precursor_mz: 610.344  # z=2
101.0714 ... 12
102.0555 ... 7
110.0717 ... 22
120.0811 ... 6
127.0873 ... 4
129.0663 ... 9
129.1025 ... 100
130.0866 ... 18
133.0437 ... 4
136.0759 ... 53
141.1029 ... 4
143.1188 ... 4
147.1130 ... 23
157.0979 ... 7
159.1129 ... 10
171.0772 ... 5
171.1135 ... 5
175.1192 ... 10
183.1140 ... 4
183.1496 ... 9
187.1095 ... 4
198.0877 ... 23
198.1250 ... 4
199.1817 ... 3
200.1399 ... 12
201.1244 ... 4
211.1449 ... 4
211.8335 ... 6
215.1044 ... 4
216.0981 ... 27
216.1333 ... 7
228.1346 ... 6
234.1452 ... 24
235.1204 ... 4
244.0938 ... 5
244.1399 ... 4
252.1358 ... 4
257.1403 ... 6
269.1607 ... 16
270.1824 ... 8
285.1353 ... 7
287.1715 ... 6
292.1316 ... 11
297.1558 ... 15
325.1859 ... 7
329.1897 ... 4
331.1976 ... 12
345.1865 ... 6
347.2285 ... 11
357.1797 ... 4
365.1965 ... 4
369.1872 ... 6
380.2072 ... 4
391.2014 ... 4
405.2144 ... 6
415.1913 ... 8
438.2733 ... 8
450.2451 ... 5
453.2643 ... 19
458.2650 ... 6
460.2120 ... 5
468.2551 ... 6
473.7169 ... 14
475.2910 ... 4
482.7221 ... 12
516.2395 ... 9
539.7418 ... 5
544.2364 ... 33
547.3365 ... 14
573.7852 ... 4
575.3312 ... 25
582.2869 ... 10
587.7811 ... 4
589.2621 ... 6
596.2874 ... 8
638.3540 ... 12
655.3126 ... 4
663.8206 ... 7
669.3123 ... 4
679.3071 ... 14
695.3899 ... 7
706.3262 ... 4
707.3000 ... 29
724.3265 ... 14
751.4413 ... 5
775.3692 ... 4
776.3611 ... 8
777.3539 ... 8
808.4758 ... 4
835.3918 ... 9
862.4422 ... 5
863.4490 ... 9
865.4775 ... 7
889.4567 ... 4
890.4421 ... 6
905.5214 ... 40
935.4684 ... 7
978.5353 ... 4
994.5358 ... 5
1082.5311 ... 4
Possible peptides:
- GASVPINLHPSK: 0.99
Calculated mass: 1218.6721 Da; Bonds covered: 9 of 11; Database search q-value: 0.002
Assignments:
* 101.07 = a2
* 110.07 = immonium H
* 129.07 = b2
* 129.10 = y1-H2O
* 130.09 = y1-NH3
* 147.11 = y1
* 198.09 = b3-H2O
* 216.10 = b3
* 216.13 = y2-H2O
* 234.15 = y2
* 297.16 = b4-H2O
* 325.19 = int(PIN)
* 331.20 = y3
* 365.20 = int(NLH)
* 438.27 = int(PINL)
* 450.25 = y4-H2O
* 453.26 = y8^2
* 468.26 = y4
* 575.33 = int(PINLH)
* 695.39 = y6
* 808.48 = y7
* 905.52 = y8

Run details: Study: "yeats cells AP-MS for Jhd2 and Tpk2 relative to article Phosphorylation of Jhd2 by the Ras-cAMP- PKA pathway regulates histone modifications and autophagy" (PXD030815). Derived from Saccharomyces cerevisiae. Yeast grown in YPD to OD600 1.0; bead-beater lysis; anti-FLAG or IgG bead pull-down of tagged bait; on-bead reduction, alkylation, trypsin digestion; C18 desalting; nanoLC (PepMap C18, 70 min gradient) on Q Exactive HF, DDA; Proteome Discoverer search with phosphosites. Experimental condition: material: affinity-purified protein complexes from cell lysate; medium: YPD rich medium; time: grown to OD600 1.0; extract: anti-FLAG or IgG bead affinity purification, on-bead trypsin digest. The peptides come from proteins digested with trypsin. Run on Q Exactive HF, fragmented with HCD.